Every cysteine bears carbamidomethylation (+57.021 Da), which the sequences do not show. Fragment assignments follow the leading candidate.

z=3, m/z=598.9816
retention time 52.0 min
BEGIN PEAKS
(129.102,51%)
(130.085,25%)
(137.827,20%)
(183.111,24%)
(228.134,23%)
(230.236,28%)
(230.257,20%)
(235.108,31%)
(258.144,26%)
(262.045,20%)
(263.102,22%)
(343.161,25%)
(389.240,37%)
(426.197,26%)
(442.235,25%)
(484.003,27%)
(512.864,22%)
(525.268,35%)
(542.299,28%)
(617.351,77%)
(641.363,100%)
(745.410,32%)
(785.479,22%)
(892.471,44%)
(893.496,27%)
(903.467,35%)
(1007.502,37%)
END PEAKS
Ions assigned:
- y3 +LEK, 389.240
- y5 +DI, 617.351
- y6 +Q, 745.410
- y7 +F, 892.471
- y8 +D, 1007.502
- b5, 542.299
- b6 +V, 641.363
- b8 +FD, 903.467
- y1-H2O, 129.102
- y1-NH3, 130.085
- y2-H2O, 258.144
- b2-NH3, 183.111
- b5-NH3, 525.268
- internal-VQ, 228.134
- internal-FD-CO, 235.108
- internal-FD, 263.102
- internal-DVQ, 343.161
Shortlist:
1. AKDVQVFDFQDILEK (0.99)
PTMs: none
Molecular formula: C82H127N19O26
Calculated monoisotopic mass: 1793.9200 Da
Share of listed intensity explained: 73%
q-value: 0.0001
Protein match: AMP-binding enzyme domain-containing protein (TGGT1_310080, S7USA9)
Location: 253-267
Organism: Toxoplasma gondii
Precursor neutral mass: 1793.923 Da
Residues whose order the peaks leave open: A1-Q5, D11-I12, L13-K15

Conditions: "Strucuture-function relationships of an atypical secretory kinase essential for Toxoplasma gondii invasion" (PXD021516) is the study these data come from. Biological source: Toxoplasma gondii GT1. Protease for the digest: trypsin. Analysis was carried out on Q Exactive Plus.